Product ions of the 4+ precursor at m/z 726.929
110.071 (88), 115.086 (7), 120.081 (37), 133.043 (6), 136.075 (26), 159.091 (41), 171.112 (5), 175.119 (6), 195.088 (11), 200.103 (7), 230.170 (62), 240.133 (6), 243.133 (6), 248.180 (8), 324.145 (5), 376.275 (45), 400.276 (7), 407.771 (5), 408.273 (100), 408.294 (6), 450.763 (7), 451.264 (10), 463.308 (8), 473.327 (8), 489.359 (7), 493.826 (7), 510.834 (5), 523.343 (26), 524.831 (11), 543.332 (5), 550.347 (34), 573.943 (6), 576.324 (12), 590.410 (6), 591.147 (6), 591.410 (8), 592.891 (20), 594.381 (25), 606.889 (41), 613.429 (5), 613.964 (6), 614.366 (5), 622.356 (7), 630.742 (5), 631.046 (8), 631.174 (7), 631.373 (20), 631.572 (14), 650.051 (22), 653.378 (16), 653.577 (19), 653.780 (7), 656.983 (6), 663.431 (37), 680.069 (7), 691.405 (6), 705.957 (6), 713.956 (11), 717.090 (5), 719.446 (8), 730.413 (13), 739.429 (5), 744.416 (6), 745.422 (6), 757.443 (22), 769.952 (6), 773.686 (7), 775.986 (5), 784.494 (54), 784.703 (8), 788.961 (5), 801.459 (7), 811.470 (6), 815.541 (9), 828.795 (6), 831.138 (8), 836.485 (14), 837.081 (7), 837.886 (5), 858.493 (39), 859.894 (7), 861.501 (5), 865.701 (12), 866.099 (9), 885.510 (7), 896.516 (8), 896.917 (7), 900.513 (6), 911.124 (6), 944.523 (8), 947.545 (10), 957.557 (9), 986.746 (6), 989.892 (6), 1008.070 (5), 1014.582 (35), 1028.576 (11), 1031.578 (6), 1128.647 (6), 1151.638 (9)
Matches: {"[TMT6plex]-LK[TMT6plex]N[Deamidated]GLNILELWHGVTYAFK[TMT6plex]": "very strong"}
Bond coverage: 13 of 18
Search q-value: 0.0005
From protein: Threonine synthase-like 2 (Thnsl2, Q80W22)
Location: 95-113
Peaks accounted for: 110.071 imm. H, 120.081 imm. F, 136.075 imm. Y, 159.091 imm. W, 171.112 int GL, 195.088 int HG, 230.170 cleaved tag, 243.133 int LE, 324.145 int WH, 376.275 y1, 408.273 b3(2+), 523.343 y2, 550.347 b6(2+), 576.324 y8(2+), 594.381 y3, 606.889 b7(2+), 631.046 b12(3+), 650.051 b13(3+), 663.431 b8(2+), 719.446 b9-NH3(2+), 739.429 y4-H2O, 757.443 y4, 775.986 b10-NH3(2+), 784.494 b10(2+), 815.541 b3, 858.493 y5, 957.557 y6, 1008.070 y15-H2O(2+), 1014.582 y7, 1151.638 y8

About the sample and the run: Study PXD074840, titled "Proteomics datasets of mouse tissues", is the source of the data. Species sampled: Mus musculus. Recorded for this sample: strain: C57BL/6N; sex: male and female mixed in TMT set. The proteins underwent trypsin digestion. Mass spectrometer Orbitrap Exploris 240, fragmentation HCD.